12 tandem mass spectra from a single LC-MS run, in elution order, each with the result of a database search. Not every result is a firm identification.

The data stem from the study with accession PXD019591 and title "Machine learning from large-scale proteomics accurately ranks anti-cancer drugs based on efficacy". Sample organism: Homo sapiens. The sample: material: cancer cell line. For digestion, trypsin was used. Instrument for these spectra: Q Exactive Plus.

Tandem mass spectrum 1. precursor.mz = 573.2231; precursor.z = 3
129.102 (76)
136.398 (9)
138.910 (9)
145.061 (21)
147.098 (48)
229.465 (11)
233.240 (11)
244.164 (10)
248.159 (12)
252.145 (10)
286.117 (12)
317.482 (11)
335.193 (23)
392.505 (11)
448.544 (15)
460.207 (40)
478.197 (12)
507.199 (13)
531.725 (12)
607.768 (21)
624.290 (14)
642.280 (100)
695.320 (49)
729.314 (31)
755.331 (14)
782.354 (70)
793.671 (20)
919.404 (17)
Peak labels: 129.10 [y1-H2O], 145.06 [b2], 248.16 [y2], 335.19 [y3], 460.21 [y9^2], 607.77 [y12-H3PO4^2], 624.29 [y6], 695.32 [y7], 782.35 [y8], 919.40 [y9]
Top hit: GSSSSS[+79.9663]PEHSASSDSTK (fairly confident)
Modified residues: phosphorylation on S6
Theoretical neutral mass: 1716.6476 Da
Organism: Homo sapiens
Order not fixed by the main ion series: G1-S2, S3-E8, S12-D14, T16-K17

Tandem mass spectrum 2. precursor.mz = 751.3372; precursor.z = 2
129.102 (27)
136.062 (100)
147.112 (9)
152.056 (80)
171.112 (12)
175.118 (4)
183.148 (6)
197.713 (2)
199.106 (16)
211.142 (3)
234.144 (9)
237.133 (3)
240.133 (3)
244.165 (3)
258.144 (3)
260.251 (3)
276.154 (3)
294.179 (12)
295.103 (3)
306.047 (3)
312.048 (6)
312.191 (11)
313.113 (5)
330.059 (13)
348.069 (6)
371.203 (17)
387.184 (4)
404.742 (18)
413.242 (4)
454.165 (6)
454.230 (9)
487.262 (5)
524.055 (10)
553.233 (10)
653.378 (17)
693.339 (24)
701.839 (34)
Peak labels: 129.10 [y1-H2O], 147.11 [y1], 171.11 [a2], 199.11 [b2], 234.14 [y2], 294.18 [b3-H2O], 312.19 [b3], 371.20 [y3], 413.24 [b4]
Top hit: TPLTS[+79.9663]ADEHVHSK (fairly confident); alternatively TPLT[+79.9663]SADEHVHSK (doubtful)
The doubt is over which residue is modified.
Modified residues: phosphorylation on S5
Theoretical neutral mass: 1500.6610 Da
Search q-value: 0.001
Organism: Homo sapiens
Order not fixed by the main ion series: T1-P2, S5-V10

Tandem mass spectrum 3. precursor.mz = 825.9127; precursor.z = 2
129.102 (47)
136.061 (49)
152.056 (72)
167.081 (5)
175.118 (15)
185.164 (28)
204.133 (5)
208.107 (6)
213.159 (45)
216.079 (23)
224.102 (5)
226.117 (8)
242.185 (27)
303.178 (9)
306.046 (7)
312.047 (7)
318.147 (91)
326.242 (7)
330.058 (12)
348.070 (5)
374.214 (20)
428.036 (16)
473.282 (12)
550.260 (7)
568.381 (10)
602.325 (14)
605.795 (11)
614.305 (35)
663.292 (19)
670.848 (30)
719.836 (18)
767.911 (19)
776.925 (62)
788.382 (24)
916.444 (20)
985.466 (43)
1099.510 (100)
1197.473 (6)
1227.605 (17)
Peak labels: 175.12 [y1], 185.16 [a2], 213.16 [b2], 242.19 [internal-LK], 303.18 [y2], 326.24 [b3], 374.21 [y3], 473.28 [y4], 550.26 [y10-H3PO4^2], 568.38 [b5], 602.33 [y5], 614.31 [y11-H3PO4^2], 663.29 [y11^2], 670.85 [y12-H3PO4^2], 719.84 [y12^2], 776.93 [precursor-H3PO4^2], 788.38 [y7], 916.44 [y8], 985.47 [y9-H3PO4], 1099.51 [y10-H3PO4], 1227.61 [y11-H3PO4]
Top hit: VILKNS[+79.9663]QGEEVAQR (confident)
Modified residues: phosphorylation on S6
Theoretical neutral mass: 1649.8138 Da
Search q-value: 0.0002
Organism: Homo sapiens
Order not fixed by the main ion series: V1-I2, K4-N5, G8-E9

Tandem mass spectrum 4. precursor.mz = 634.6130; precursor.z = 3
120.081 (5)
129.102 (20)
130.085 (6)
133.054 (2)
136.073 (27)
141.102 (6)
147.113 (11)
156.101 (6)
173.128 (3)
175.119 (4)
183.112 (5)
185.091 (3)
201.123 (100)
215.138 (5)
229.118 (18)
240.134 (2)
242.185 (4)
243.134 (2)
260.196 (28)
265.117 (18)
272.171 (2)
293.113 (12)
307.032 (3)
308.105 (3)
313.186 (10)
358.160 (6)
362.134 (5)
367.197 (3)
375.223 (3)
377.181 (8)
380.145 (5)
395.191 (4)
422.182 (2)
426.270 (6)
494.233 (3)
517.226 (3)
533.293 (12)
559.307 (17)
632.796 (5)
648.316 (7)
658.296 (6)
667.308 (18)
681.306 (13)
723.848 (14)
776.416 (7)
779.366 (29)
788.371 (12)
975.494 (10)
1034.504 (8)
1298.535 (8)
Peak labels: 129.10 [y1-H2O], 130.09 [y1-NH3], 147.11 [y1], 201.12 [a2], 215.14 [internal-IE-CO], 229.12 [b2], 242.19 [y2-H2O], 243.13 [internal-IE], 260.20 [y2], 358.16 [b3], 375.22 [y3], 533.29 [y5], 632.80 [y11^2], 648.32 [y6], 667.31 [y12-H3PO4^2], 723.85 [y13-H3PO4^2], 776.42 [y7], 788.37 [y14-H3PO4^2], 1034.50 [y9]
Top hit: DIEIS[+79.9663]TEEEKDTGDLK (fairly confident)
Modified residues: phosphorylation on S5
Theoretical neutral mass: 1900.8191 Da
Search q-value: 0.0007
Organism: Homo sapiens
Order not fixed by the main ion series: D1-I2, I4-S5, T6-E7, T12-G13

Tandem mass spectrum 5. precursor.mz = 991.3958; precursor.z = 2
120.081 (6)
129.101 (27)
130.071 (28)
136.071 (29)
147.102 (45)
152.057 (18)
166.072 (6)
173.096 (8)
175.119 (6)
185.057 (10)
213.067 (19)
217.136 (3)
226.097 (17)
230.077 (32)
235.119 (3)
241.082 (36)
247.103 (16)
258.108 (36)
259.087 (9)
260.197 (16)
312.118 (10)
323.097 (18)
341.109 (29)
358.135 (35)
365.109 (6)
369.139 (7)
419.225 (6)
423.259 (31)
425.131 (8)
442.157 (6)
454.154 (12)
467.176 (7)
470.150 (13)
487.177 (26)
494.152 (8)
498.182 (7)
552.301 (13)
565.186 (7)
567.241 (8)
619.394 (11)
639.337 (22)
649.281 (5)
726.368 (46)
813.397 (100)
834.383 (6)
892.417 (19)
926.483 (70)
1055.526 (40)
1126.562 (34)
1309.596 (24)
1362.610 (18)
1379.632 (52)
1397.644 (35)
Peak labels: 129.10 [y1-H2O], 230.08 [b2], 258.11 [internal-QE], 260.20 [y2], 341.11 [b3-NH3], 358.14 [b3], 423.26 [y3], 467.18 [internal-SSEY], 470.15 [b4-NH3], 487.18 [b4], 552.30 [y4], 639.34 [y5], 726.37 [y6], 813.40 [y7], 926.48 [y8], 1055.53 [y9], 1126.56 [y10], 1397.64 [y13-H3PO4]
Top hit: DNQESS[+79.9663]DAELSSSEYIK (leaning); alternatively DNQES[+79.9663]SDAELSSSEYIK (doubtful)
The doubt is over which residue is modified.
Organism: Homo sapiens

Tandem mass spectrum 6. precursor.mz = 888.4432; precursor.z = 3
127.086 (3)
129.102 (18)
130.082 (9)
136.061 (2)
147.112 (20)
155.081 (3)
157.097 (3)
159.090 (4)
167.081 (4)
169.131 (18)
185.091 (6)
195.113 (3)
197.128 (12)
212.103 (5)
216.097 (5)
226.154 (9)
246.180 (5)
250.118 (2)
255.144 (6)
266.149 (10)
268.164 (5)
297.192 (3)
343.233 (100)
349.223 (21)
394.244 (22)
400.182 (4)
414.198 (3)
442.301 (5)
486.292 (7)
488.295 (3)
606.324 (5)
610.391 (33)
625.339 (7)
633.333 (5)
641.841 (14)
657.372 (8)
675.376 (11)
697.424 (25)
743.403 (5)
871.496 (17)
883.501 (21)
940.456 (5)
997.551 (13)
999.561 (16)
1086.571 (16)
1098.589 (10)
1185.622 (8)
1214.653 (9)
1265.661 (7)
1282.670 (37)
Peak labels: 129.10 [y1-H2O], 147.11 [y1], 157.10 [internal-PS-CO], 159.09 [Imm-W], 167.08 [internal-PS-H2O], 185.09 [internal-PS], 195.11 [internal-PP], 197.13 [internal-PV], 216.10 [internal-QS], 226.15 [b2], 246.18 [y2], 266.15 [internal-PPA], 268.16 [internal-PAV], 343.23 [y3], 394.24 [b4], 400.18 [internal-PSTN], 442.30 [y4], 606.32 [internal-PPSPVQ], 610.39 [y6], 633.33 [y12-NH3^2], 641.84 [y12^2], 657.37 [b7-H2O], 675.38 [b7], 697.42 [y7], 871.50 [b9], 883.50 [y8], 997.55 [y9], 999.56 [b10], 1098.59 [y10], 1185.62 [y11], 1214.65 [b12], 1265.66 [y12-NH3], 1282.67 [y12]
Top hit: KPPAPPSPVQSQS[+79.9663]PSTNWSPAVPVK (fairly confident); alternatively KPPAPPSPVQS[+79.9663]QSPSTNWSPAVPVK (doubtful)
The doubt is over which residue is modified.
Modified residues: phosphorylation on S13
Theoretical neutral mass: 2662.3156 Da
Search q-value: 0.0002
Organism: Homo sapiens
Order not fixed by the main ion series: K1-P2, P3-A4, P5-S7, P8-V9, S11-Q12, P20-A21

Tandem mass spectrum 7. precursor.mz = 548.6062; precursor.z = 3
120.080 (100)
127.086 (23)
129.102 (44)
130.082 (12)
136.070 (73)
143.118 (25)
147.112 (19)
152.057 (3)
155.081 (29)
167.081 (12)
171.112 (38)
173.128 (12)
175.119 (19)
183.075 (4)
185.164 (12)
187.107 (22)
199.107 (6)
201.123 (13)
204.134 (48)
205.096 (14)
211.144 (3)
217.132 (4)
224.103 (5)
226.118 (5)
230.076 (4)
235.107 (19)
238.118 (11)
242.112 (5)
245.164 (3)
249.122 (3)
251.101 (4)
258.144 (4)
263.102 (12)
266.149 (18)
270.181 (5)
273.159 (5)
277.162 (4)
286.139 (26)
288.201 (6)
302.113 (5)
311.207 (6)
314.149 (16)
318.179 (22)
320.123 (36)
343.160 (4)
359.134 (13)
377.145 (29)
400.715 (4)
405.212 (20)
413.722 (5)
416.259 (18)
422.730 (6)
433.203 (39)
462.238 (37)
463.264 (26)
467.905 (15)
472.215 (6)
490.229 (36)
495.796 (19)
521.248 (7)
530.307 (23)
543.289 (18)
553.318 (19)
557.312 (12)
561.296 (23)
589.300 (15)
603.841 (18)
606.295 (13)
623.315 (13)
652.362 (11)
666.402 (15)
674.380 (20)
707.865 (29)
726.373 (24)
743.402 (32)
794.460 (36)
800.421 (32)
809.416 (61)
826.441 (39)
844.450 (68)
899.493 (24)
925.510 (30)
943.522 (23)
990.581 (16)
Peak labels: 120.08 [Imm-F], 129.10 [y1-H2O], 143.12 [a2], 147.11 [y1], 171.11 [b2], 187.11 [y2-NH3], 204.13 [y2], 258.14 [a3], 270.18 [internal-GLV], 286.14 [b3], 318.18 [internal-FGL], 320.12 [internal-GDF], 377.15 [internal-GDFG], 405.21 [a4], 422.73 [y8-H3PO4^2], 433.20 [b4], 472.22 [b5-H2O], 490.23 [b5], 521.25 [y9^2], 543.29 [y5-H2O], 557.31 [b11-H3PO4^2], 561.30 [y5], 674.38 [y6], 743.40 [y7-H3PO4], 844.45 [y8-H3PO4], 943.52 [y9-H3PO4]
Top hit: IGDFGLVTS[+79.9663]LKNDGK (fairly confident); alternatively IGDFGLVT[+79.9663]SLKNDGK (doubtful)
The doubt is over which residue is modified.
Modified residues: phosphorylation on S9
Theoretical neutral mass: 1642.7968 Da
Organism: Homo sapiens
Order not fixed by the main ion series: I1-G2, V7-S9, K11-D13

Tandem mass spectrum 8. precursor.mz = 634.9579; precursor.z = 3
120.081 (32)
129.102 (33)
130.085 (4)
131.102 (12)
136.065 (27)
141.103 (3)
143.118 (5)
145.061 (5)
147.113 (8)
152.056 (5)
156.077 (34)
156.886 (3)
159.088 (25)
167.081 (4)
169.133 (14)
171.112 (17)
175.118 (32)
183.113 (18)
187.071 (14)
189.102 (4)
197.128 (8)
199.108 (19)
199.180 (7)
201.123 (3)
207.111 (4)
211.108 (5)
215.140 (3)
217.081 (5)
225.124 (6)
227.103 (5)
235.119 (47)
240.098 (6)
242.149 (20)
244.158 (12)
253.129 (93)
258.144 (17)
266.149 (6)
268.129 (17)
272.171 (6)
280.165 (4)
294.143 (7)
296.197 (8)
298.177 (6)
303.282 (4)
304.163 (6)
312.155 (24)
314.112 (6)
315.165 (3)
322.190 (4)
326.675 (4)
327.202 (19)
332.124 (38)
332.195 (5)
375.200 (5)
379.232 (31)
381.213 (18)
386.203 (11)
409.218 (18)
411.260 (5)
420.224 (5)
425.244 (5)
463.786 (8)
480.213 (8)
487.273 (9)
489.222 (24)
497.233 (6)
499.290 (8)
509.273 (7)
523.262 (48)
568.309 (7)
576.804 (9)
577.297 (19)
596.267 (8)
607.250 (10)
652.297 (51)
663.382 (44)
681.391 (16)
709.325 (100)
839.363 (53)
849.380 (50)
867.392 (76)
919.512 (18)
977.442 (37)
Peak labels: 120.08 [Imm-F], 143.12 [internal-GL-CO], 145.06 [b2], 171.11 [internal-GL], 175.12 [y1], 187.07 [internal-GE], 242.15 [internal-LQ], 253.13 [y4-H2O^2], 258.14 [b3], 322.19 [y2], 386.20 [b4], 409.22 [y3], 489.22 [y9-H2O^2], 499.29 [b5], 523.26 [y4], 568.31 [b6-H3PO4], 652.30 [y5], 681.39 [b7-H3PO4], 709.33 [y6], 849.38 [y8-H2O], 867.39 [y8], 977.44 [y9-H2O]
Top hit: SGLQLS[+79.9663]LEQGTGENSFR (tentative); alternatively SGLQLSLEQGT[+79.9663]GENSFR (doubtful)
The doubt is over which residue is modified.
Organism: Homo sapiens

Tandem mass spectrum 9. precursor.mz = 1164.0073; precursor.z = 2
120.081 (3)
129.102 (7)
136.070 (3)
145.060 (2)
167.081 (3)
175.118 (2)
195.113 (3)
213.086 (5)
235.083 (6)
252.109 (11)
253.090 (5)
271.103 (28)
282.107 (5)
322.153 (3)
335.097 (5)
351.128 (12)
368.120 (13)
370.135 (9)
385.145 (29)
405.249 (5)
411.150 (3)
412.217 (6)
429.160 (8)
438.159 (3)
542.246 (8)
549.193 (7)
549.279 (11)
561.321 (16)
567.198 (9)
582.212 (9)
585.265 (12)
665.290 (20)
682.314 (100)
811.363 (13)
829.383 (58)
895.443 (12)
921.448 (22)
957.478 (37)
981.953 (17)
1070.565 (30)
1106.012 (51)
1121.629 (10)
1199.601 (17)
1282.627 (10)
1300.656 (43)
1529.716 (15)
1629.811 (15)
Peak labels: 120.08 [Imm-F], 145.06 [b2], 213.09 [internal-PD], 252.11 [internal-NH], 253.09 [y2-H2O], 271.10 [y2], 368.12 [y3-NH3], 385.15 [y3], 412.22 [internal-PSIN], 429.16 [internal-PDSE], 542.25 [internal-PDSEI], 549.28 [internal-PSINH], 585.27 [y5], 665.29 [y6-NH3], 682.31 [y6], 829.38 [y7], 921.45 [y16^2], 957.48 [y8], 1070.57 [y9], 1199.60 [y10], 1300.66 [y11], 1629.81 [y14]
Top hit: SGSSS[+79.9663]PDSEITELKFPSINHD (tentative); alternatively SGSS[+79.9663]SPDSEITELKFPSINHD (doubtful); alternatively SGS[+79.9663]SSPDSEITELKFPSINHD (doubtful)
The doubt is over which residue is modified.
Organism: Homo sapiens

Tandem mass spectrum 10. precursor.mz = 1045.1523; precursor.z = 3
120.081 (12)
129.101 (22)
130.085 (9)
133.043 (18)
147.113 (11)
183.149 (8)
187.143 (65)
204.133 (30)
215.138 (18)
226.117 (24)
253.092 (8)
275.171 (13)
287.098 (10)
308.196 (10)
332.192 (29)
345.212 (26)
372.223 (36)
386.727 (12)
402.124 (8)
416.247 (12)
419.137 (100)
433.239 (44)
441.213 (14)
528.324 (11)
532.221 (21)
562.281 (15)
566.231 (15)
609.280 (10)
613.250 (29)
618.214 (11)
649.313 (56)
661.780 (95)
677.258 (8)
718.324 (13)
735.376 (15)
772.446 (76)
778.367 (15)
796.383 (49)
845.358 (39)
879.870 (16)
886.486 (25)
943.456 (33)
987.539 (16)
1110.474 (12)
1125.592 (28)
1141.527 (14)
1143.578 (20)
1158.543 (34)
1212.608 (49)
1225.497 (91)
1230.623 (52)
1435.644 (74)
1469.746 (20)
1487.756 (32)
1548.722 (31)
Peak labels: 120.08 [Imm-F], 129.10 [y1-H2O], 130.09 [y1-NH3], 133.04 [Imm-C(cam)], 147.11 [y1], 187.14 [internal-LT-CO], 215.14 [internal-LT], 226.12 [internal-PQ], 253.09 [internal-HD], 275.17 [y2], 372.22 [y3], 386.73 [y6^2], 419.14 [b3], 528.32 [y4], 532.22 [b4], 613.25 [b10^2], 661.78 [b11^2], 718.32 [b12^2], 772.45 [y6], 845.36 [b7], 886.49 [y7], 987.54 [y8], 1110.47 [b9], 1143.58 [y10-H3PO4], 1225.50 [b10], 1230.62 [y11-H3PO4], 1435.64 [b12], 1487.76 [y14-H3PO4], 1548.72 [b13]
Top hit: [-17.0265]-QFC[+57.0215]LQNAQHDPLLTGVSSS[+79.9663]TNPFRPQK (leaning); alternatively [-17.0265]-QFC[+57.0215]LQNAQHDPLLTGVSS[+79.9663]STNPFRPQK (doubtful)
The doubt is over which residue is modified.

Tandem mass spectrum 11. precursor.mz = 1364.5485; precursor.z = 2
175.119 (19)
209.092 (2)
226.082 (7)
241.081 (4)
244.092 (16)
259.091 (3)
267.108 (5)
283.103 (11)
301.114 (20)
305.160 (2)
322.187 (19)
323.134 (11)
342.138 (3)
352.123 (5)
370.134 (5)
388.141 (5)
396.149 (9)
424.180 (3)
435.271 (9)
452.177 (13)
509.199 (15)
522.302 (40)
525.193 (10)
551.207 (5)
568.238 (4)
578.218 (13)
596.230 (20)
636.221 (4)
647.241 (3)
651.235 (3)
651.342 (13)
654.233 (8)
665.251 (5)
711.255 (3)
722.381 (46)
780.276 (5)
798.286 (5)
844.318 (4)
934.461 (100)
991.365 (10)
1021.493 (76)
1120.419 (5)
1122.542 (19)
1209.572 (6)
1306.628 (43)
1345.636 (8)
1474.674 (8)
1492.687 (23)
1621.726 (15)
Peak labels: 175.12 [y1], 209.09 [b2], 226.08 [internal-NE-H2O], 241.08 [internal-EE-H2O], 244.09 [internal-NE], 259.09 [internal-EE], 283.10 [internal-NEG-H2O], 301.11 [internal-NEG], 305.16 [y2-NH3], 322.19 [y2], 323.13 [b3], 424.18 [a4], 435.27 [y3], 452.18 [b4], 509.20 [b5], 522.30 [y4], 568.24 [a6], 578.22 [b6-H2O], 596.23 [b6], 651.34 [y5], 665.25 [b7-H3PO4], 722.38 [y6], 934.46 [y8], 1021.49 [y9], 1122.54 [y10], 1209.57 [y11], 1306.63 [y12], 1345.64 [y13-H2O], 1474.67 [y14-H2O], 1492.69 [y14], 1621.73 [y15]
Top hit: [-17.0265]-QPNEGSS[+79.9663]SQEEEGPSTSPDAESLFR (tentative); alternatively [-17.0265]-QPNEGSSS[+79.9663]QEEEGPSTSPDAESLFR (doubtful); alternatively [-17.0265]-QPNEGS[+79.9663]SSQEEEGPSTSPDAESLFR (doubtful)
The doubt is over which residue is modified.
Organism: Homo sapiens

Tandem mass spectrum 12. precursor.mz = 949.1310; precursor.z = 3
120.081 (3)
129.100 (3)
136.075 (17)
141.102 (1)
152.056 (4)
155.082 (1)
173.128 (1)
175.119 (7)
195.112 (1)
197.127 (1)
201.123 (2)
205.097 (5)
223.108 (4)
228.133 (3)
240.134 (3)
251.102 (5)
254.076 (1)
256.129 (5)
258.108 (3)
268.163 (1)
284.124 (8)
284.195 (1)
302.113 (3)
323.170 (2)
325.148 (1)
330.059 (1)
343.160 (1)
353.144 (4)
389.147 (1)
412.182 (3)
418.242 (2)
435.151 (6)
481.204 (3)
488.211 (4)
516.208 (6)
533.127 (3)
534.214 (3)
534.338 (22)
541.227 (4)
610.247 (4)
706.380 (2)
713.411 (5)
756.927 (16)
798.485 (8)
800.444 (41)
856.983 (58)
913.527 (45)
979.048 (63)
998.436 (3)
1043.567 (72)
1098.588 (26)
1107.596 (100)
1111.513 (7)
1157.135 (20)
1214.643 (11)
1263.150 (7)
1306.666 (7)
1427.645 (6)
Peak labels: 136.08 [Imm-Y], 173.13 [internal-LS-CO], 175.12 [y1], 201.12 [internal-LS], 223.11 [a2], 228.13 [internal-VQ], 251.10 [b2], 258.11 [internal-QE], 284.20 [internal-IAV], 343.16 [internal-DVQ], 389.15 [internal-QEM], 418.24 [y4], 435.15 [b4-H3PO4], 533.13 [b4], 534.21 [b5-H3PO4], 534.34 [y10^2], 713.41 [y14^2], 756.93 [y15^2], 798.49 [y8], 800.44 [y16^2], 856.98 [y17^2], 913.53 [y18^2], 979.05 [y19^2], 1043.57 [y20^2], 1098.59 [y21-H2O^2], 1107.60 [y21^2], 1157.14 [y22^2], 1214.64 [y23^2]
Top hit: YSS[+79.9663]DVQEMILSSATADRIPIAVSGVR (fairly confident); alternatively YS[+79.9663]SDVQEMILSSATADRIPIAVSGVR (doubtful)
The doubt is over which residue is modified.
Modified residues: phosphorylation on S3
Theoretical neutral mass: 2844.3729 Da
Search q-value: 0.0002
Organism: Homo sapiens
Order not fixed by the main ion series: Y1-S2, A13-D16, R17-I18, P19-V22, S23-V25